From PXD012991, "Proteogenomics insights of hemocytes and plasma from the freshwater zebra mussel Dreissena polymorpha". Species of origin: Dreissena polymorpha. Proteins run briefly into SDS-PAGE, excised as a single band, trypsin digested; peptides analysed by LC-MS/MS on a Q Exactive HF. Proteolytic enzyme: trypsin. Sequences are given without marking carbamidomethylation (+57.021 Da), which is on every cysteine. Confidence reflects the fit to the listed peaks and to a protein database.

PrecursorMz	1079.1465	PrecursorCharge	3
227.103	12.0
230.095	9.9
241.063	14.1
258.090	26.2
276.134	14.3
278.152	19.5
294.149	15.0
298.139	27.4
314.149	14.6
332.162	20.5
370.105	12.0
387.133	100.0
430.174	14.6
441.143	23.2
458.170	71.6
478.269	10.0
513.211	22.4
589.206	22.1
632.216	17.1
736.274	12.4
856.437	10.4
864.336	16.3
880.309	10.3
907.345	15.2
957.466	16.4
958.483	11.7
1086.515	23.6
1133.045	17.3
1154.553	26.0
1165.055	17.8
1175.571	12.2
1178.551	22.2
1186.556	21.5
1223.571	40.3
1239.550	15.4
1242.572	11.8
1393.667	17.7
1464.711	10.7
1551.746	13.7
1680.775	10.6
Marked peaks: none made
Leading candidate: none found
Measured neutral mass: 3234.418 Da